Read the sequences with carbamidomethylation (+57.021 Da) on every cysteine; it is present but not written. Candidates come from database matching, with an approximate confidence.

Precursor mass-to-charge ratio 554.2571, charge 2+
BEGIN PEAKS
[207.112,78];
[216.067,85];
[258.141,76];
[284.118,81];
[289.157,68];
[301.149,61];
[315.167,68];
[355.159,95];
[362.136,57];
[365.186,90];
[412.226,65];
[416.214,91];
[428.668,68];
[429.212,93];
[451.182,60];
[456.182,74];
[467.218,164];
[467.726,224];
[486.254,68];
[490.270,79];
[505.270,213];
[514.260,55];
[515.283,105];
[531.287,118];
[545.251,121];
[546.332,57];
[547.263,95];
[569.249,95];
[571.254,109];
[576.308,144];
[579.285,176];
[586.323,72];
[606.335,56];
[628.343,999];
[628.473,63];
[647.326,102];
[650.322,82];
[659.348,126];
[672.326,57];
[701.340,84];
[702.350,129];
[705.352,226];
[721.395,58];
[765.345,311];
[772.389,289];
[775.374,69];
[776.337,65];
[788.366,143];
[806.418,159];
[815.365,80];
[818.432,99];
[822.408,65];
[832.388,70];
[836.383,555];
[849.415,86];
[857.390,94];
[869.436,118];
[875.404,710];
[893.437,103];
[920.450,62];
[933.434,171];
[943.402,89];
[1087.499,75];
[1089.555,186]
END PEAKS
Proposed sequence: SSPADAVDM[Oxidation]AK
ID confidence: high, 99%
Monoisotopic mass: 1106.4914 Da
Error: +7.4 ppm
Share of listed intensity explained: 27%
From protein: Probable mitochondrial chaperone bcs1 (SPAC644.07, Q9P6Q3)
Residues: 417-427
Protein's organism: Schizosaccharomyces pombe
Neutral mass: 1106.500 Da
Order not shown by the fragments: V7-D8, M9-K11
Fragment ions: [(365.186, "y3+"), (416.214, "y4-CH4SO+"), (467.218, "y9++"), (515.283, "y5-CH4SO+"), (545.251, "precursor-H2O++"), (579.285, "y5+"), (586.323, "y6-CH4SO+"), (650.322, "y6+"), (765.345, "y7+"), (772.389, "y8-CH4SO+"), (836.383, "y8+"), (869.436, "y9-CH4SO+"), (933.434, "y9+")]

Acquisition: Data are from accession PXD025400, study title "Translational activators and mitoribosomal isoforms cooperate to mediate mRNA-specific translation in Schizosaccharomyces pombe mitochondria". The sample analysed here came from Schizosaccharomyces pombe 927. Conditions of this sample: material: mitochondria; extract: anti-cMyc immunoprecipitate. Proteins were proteolysed with trypsin. Instrument | timsTOF Pro.